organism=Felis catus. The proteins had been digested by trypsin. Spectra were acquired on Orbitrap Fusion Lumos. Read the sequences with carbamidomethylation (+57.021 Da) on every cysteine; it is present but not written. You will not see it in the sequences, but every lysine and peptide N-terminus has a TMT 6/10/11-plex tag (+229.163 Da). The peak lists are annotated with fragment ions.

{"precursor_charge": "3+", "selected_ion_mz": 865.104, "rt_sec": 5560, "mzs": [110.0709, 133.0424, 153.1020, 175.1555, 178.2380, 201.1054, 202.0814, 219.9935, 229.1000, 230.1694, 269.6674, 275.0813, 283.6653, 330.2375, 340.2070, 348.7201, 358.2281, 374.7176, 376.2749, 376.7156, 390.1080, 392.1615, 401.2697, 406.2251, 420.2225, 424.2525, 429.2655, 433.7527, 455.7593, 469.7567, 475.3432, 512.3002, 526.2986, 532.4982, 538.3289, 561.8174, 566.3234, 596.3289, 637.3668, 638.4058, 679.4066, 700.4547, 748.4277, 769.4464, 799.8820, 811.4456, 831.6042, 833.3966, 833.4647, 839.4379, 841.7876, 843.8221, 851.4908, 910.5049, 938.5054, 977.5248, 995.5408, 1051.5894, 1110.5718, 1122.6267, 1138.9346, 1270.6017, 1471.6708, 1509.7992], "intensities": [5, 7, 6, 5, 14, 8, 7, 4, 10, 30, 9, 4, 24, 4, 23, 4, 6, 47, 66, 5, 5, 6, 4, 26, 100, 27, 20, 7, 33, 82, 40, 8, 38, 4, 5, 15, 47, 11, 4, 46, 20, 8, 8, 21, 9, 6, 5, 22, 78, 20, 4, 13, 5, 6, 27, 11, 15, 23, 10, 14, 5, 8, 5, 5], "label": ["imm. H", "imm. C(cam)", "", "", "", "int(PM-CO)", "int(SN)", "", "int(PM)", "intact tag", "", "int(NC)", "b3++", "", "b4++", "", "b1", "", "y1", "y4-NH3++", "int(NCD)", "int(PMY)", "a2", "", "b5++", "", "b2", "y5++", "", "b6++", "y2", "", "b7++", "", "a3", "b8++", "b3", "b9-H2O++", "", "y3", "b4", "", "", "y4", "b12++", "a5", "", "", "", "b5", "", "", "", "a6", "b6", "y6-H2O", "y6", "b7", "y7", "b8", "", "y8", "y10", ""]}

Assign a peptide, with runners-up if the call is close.
QAHLCVLASNCDEPMYVK
Assignment confidence: 0.99